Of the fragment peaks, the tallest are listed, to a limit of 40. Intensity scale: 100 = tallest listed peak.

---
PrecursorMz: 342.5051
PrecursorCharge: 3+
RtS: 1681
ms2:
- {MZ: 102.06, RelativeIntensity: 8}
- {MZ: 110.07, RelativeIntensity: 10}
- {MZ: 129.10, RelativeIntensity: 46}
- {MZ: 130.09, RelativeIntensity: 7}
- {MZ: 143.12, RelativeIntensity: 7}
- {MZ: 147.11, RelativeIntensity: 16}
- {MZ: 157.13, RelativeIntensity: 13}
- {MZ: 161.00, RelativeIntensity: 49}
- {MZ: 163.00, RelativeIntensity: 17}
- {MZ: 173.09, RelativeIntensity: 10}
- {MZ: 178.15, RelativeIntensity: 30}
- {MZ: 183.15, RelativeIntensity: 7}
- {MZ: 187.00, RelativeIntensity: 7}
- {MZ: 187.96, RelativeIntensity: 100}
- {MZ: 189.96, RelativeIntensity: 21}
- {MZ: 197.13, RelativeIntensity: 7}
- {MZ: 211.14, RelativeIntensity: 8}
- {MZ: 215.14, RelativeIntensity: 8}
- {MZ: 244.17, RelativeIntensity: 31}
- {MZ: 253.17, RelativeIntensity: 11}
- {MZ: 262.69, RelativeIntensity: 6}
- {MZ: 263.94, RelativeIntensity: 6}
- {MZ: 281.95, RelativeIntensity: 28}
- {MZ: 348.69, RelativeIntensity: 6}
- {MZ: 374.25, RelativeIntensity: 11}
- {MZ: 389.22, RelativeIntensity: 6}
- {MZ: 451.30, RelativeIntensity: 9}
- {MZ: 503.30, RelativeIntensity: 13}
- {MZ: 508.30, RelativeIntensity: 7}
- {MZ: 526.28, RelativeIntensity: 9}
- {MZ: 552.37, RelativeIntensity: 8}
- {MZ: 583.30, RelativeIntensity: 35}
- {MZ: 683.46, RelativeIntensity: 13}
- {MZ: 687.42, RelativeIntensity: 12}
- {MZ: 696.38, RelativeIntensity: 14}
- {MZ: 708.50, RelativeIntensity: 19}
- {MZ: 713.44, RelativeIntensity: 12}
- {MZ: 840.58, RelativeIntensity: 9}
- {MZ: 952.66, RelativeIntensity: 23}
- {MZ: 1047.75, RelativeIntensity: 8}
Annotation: y3 +RDV (389.22), y4 +H (526.28), y5 +G (583.30), y6 +L (696.38), y6++ (348.69), a2 (173.09), imm. E (102.06), imm. H (110.07)
Sequence: AEELGHRDV
Match probability: 90%
Modified residues: none; Monoisotopic mass: 1024.4938 Da; Precursor error: -0.3 ppm; Explained intensity: 15%; Bond coverage: 4 of 8; Protein: Cyclin-dependent kinase inhibitor 2A (CDKN2A, P42771); Position in protein: 118-126; Taxon: Homo sapiens; Precursor neutral mass: 1024.493 Da; Residues whose order the peaks leave open: A1-E3, R7-V9

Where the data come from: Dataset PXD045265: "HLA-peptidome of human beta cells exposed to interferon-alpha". The sample was taken from Homo sapiens. Immunopeptidomics of the human ECN90 beta-cell line, resting or exposed to interferon-alpha, to see how the cytokine changes the HLA class I peptide repertoire. Only interferon-alpha-treated runs are present in this subset, with biological replicates split into odd and even HPLC fractions. Sample conditions: strain: ECN90 beta-cell line; material: pancreatic beta cells; treatment: interferon-alpha; fraction: even HPLC fractions pool. The samples were not digested with a protease. Instrument | Q Exactive HF.